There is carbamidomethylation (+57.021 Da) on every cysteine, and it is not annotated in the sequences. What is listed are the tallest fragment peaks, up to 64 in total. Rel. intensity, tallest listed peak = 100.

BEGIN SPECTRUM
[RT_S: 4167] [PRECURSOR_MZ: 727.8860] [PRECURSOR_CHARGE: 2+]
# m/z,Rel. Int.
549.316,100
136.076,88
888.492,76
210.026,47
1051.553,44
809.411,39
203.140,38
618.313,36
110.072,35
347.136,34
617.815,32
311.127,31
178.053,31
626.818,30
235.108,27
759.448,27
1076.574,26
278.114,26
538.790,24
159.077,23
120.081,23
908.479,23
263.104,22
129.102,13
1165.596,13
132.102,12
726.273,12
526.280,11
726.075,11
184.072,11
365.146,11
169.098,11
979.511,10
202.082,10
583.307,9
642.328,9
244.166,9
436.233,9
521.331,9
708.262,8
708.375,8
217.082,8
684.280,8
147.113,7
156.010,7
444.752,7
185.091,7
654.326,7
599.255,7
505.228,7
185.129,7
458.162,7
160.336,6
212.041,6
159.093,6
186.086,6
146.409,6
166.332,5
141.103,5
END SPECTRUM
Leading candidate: ALNHLPLEYNSAL - 0.99
Mods: none; Formula: C66H103N17O20; Precursor mass error: +0.6 ppm; Matched intensity: 61%; Measured neutral mass: 1453.757 Da; Peptide ends: one end was not made by the enzyme; Residues whose order the peaks leave open: A1-L2, N3-H4
Interpreted peaks: 132.102 (y1), 203.140 (y2), 809.411 (y7), 185.129 (b2), 436.233 (b4), 549.316 (b5), 759.448 (b7), 888.492 (b8), 444.752 (b8^2+), 1051.553 (b9), 526.280 (b9^2+), 1165.596 (b10), 583.307 (b10^2+), 626.818 (b11^2+), 617.815 (b11-H2O^2+), 618.313 (b11-NH3^2+), 159.077 (SA internal), 184.072 (NS-H2O internal), 202.082 (NS internal), 278.114 (YN internal), 347.136 (YNS-H2O internal), 365.146 (YNS internal), 110.072 (H immonium), 136.076 (Y immonium)

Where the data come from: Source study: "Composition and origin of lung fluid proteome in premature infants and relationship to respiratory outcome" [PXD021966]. Species: Homo sapiens. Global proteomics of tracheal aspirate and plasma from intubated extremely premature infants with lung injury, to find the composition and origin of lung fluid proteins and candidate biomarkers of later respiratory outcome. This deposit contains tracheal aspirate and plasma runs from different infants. Sample conditions: material: tracheal aspirate; clinical group: intubated premature infant with lung injury. Proteolysis was carried out with trypsin. Instrument: Q Exactive; fragmentation: HCD.